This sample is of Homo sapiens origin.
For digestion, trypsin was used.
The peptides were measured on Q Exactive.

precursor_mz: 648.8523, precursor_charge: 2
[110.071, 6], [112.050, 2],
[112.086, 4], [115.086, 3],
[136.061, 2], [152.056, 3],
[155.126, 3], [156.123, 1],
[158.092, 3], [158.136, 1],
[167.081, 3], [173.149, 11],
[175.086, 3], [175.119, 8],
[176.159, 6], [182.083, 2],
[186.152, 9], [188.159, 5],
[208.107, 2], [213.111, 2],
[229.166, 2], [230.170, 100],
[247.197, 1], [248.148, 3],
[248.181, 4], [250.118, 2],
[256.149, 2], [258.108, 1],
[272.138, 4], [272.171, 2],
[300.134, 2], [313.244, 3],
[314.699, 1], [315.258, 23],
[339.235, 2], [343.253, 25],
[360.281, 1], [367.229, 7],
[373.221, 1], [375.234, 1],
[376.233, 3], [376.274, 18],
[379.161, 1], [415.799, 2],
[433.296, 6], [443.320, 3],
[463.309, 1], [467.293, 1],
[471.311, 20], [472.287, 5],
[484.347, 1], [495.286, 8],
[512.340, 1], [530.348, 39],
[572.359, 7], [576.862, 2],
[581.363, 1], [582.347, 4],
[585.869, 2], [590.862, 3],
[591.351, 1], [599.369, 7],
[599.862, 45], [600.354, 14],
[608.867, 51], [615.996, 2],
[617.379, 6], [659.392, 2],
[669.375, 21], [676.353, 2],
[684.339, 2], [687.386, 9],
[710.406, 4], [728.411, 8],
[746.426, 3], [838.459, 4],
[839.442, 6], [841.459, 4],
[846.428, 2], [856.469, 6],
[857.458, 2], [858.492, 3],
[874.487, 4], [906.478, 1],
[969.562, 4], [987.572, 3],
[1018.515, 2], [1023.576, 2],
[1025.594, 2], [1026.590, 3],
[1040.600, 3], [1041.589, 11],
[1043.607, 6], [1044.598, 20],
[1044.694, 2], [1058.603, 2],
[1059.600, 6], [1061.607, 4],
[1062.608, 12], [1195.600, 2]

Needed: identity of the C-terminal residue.
Lysine (K).

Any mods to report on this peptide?
Yes, a TMT 6/10/11-plex tag on the N-terminus, phosphorylation on S4 and a TMT 6/10/11-plex tag on K7.

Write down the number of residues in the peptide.
Residue count: 7.

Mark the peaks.
376.274: y1 +K[TMT6plex], 433.296: y2 +G, 530.348: y3 +P, 343.253: b1 +[TMT6plex]-I, 471.311: b2 +Q, 600.354: b3 +E, 512.340: y3-H2O, 599.369: y4-H3PO4, 728.411: y5-H3PO4, 856.469: y6-H3PO4, 582.347: b3-H2O, 669.375: b4-H3PO4, 315.258: a1, 443.320: a2, 572.359: a3, 599.862: parent-H3PO4²⁺, 230.170: whole tag

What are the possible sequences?
[TMT6plex]-IQES[Phospho]PGK[TMT6plex]
Match confidence: 0.99

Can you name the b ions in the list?
b1, b2 and b3.

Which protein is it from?
DNA replication licensing factor MCM2 (MCM2, P49736), residues 378 to 384.

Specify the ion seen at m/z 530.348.
m/z 530.348 = y3; the last 3 residues (PGK), charge 1+.